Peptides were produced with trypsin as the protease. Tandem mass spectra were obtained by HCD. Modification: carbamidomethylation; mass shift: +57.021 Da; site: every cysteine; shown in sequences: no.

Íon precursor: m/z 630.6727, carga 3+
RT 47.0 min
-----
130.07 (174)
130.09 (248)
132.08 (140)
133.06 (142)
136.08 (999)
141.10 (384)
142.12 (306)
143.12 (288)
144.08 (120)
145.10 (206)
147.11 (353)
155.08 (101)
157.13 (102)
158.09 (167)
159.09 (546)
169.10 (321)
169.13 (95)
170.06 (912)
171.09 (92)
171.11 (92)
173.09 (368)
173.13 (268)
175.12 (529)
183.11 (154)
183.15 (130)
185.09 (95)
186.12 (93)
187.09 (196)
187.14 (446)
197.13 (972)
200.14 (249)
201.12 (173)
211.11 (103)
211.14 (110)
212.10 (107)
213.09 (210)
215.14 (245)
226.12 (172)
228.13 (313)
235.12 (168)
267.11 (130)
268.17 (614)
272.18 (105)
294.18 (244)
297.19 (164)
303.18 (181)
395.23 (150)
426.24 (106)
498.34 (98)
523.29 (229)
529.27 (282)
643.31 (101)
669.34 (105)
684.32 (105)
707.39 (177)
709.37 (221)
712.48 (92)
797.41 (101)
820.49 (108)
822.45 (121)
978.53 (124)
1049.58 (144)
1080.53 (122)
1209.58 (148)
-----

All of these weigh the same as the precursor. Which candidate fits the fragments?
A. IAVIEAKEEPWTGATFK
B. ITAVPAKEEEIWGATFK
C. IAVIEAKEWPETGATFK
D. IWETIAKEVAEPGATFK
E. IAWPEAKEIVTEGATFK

Option B, ITAVPAKEEEIWGATFK. Count of matched b and y ions: 4 for A, 10 for B, 4 for C, 4 for D and 4 for E.

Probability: 0.99
Interpreted peaks: 130.09 = y1-NH3; 147.11 = y1; 159.09 = immonium W; 187.14 = a2; 197.13 = b2-H2O; 215.14 = b2; 268.17 = b3-H2O; 294.18 = y2; 297.19 = int(PAK); 395.23 = y3; 426.24 = int(PAKE); 523.29 = y5; 669.34 = y11^2; 684.32 = int(PAKEEE); 709.37 = y6; 822.45 = y7; 1080.53 = y9; 1209.58 = y10